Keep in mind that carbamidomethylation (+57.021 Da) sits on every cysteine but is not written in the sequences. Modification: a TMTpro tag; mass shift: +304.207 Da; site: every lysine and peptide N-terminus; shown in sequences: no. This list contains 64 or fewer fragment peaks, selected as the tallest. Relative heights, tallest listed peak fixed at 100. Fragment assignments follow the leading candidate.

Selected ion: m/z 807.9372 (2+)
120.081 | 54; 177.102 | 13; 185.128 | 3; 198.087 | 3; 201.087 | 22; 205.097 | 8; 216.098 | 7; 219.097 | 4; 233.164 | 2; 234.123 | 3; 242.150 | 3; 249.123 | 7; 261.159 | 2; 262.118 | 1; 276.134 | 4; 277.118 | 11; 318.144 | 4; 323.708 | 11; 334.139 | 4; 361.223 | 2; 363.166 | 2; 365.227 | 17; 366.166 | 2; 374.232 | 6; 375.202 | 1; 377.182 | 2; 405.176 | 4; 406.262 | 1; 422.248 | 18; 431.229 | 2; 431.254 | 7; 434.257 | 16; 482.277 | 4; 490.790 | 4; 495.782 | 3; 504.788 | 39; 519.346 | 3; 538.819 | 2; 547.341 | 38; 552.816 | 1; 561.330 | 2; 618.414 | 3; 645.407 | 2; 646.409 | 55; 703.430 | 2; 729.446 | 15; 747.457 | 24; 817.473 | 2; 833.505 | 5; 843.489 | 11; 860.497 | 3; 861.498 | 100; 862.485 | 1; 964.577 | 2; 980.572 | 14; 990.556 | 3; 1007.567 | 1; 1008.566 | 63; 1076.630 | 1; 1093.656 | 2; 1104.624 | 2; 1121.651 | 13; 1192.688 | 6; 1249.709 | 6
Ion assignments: {"y2": 219.097, "y3": 366.166, "b1": 434.257, "b2": 547.341, "b3": 646.409, "b4": 747.457, "b5": 861.498, "b6": 1008.566, "b7": 1121.651, "b8": 1192.688, "b9": 1249.709, "y2-H2O": 201.087, "y4-H2O": 405.176, "b4-H2O": 729.446, "b5-H2O": 843.489, "b6-H2O": 990.556, "b7-NH3": 1104.624, "a1": 406.262, "a2": 519.346, "a3": 618.414, "a5": 833.505, "a6": 980.572, "a7": 1093.656, "internal-GF-CO": 177.102, "internal-LA": 185.128, "internal-TN-H2O": 198.087, "internal-GF": 205.097, "internal-TN": 216.098, "internal-FL-CO": 233.164, "internal-NF-CO": 234.123, "internal-LAG": 242.150, "internal-FE-CO": 249.123, "internal-FL": 261.159, "internal-NF": 262.118, "internal-AGF": 276.134, "internal-FE": 277.118, "internal-GFE": 334.139, "internal-TNF": 363.166, "internal-NFL": 375.202, "imm(F)": 120.081}
Candidate: EIVTNFLAGFEA
Confidence: firm
Modified residues: only the fixed ones
Calculated mass: 1613.8626 Da
Precursor error: -1.7 ppm
Matched intensity: 80%
Taxon: Homo sapiens
Observed mass: 1613.860 Da
Stretches of unproven order: E11-A12

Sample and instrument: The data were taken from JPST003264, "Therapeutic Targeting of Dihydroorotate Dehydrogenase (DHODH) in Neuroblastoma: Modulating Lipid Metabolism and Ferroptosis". Organism of origin: Homo sapiens. The proteins underwent trypsin digestion. Acquisition details: instrument Orbitrap Fusion Lumos, fragmentation HCD.